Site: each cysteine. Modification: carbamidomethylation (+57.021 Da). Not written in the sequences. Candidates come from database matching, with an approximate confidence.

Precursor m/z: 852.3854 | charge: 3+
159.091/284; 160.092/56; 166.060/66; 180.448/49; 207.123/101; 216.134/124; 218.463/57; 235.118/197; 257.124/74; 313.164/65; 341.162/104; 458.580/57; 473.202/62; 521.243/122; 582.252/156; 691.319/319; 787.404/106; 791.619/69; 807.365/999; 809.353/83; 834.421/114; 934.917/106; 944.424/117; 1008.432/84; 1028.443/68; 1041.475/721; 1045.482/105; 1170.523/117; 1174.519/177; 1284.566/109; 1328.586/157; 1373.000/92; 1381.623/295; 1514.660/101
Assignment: SKSEQQVEEEPGWPHPQSCSTK - highly likely, 90%
Modified residues: only the fixed ones
Matched intensity: 84%
Backbone bonds with an ion: 10 of 21
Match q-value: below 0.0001
Protein: Rab effector MyRIP (MYRIP, Q8NFW9)
Protein's organism: Homo sapiens
Peak identities:
immonium W: 159.091
int(PH-CO): 207.123
b2: 216.134
int(PH): 235.118
int(QQ): 257.124
int(PGW): 341.162
int(SEQQ): 473.202
y9^2+: 521.243
y5: 582.252
y12^2+: 691.319
b7: 787.404
y7: 807.365
y8: 944.424
b9-NH3: 1028.443
y9: 1041.475
b9: 1045.482
y20^2+: 1170.523
b10: 1174.519
y11: 1284.566
b12: 1328.586
y12: 1381.623
b13: 1514.660

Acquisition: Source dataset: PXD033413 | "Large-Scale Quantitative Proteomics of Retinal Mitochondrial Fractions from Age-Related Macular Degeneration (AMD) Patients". Sample from Homo sapiens. Recorded for this sample: material: retinal pigment epithelium, organelle-enriched fraction; clinical group: no AMD (Minnesota Grading System stage 1). Enzyme: trypsin. Note that the instrument was Orbitrap Fusion Lumos.